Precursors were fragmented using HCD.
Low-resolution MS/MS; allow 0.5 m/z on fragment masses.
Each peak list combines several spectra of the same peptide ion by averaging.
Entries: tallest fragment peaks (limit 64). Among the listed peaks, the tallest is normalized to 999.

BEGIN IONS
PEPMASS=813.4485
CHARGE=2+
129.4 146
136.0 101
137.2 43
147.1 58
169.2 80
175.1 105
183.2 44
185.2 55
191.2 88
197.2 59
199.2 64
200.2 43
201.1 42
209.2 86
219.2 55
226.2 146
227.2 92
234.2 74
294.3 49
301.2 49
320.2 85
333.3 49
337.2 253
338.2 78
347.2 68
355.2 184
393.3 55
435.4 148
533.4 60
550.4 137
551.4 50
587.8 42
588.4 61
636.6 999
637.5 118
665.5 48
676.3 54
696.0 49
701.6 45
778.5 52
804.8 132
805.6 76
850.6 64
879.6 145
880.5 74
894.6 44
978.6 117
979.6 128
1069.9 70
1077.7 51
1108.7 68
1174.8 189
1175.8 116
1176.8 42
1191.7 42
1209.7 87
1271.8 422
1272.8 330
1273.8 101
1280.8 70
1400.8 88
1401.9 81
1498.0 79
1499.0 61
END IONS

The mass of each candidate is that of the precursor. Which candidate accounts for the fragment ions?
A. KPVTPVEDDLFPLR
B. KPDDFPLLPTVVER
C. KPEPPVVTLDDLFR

C = KPEPPVVTLDDLFR.

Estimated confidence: 99%
Marked peaks: 175.1: y1, 209.2: b2-NH3, 226.2: b2, 337.2: b3-H2O, 355.2: b3, 435.4: y3, 533.4: y4-NH3, 550.4: y4, 551.4: y4 iso1, 636.6: y11^2, 665.5: y5, 778.5: y6, 804.8: precursor-H2O^2, 879.6: y7, 880.5: y7 iso1, 978.6: y8, 1077.7: y9, 1174.8: y10, 1175.8: y10 iso1, 1191.7: b11, 1271.8: y11, 1272.8: y11 iso1, 1400.8: y12, 1401.9: y12 iso1, 1498.0: y13, 1499.0: y13 iso1